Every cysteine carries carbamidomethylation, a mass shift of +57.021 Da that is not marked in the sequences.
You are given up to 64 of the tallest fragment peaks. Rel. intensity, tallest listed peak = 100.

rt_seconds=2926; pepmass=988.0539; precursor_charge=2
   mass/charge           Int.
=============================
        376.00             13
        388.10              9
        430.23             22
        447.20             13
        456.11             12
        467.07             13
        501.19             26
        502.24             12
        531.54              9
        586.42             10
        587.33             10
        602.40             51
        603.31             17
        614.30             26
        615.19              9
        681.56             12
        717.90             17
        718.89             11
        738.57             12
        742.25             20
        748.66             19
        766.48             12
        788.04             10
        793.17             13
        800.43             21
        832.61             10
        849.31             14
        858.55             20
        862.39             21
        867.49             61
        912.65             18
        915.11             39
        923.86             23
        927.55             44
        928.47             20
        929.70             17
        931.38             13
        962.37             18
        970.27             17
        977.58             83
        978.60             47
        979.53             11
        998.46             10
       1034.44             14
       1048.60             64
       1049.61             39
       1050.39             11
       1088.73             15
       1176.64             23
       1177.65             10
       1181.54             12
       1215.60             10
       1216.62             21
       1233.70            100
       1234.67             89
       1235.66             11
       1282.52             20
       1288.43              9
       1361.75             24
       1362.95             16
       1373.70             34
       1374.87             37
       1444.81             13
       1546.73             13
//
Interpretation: IEEELKGKAPYDASALLK [high, 99%]
Chemical formula: C89H147N21O29
Precursor mass error: +13.1 ppm
Backbone bonds with an ion: 9 of 17
Order not fixed by the main ion series: I1-E4, P10-D12, S14-L17
Annotated peaks: 602.40: y6, 977.58: y9, 1048.60: y10, 1176.64: y11, 1233.70: y12, 1361.75: y13, 681.56: y13^2, 501.19: b4, 614.30: b5, 742.25: b6, 927.55: b8, 998.46: b9, 1373.70: b12, 1444.81: b13, 915.11: b17^2, 1216.62: y12-NH3, 502.24: b4+i, 603.31: y6+i, 615.19: b5+i, 928.47: b8+i, 978.60: y9+i, 1049.61: y10+i, 1177.65: y11+i, 1234.67: y12+i, 1374.87: b12+i

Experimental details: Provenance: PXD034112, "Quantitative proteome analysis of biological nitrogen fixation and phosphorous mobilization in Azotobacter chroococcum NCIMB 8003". The protein sample was treated with trypsin for digestion. MS/MS on Orbitrap Fusion, fragmentation by CID. MS2 resolution: low (0.5 m/z tolerance).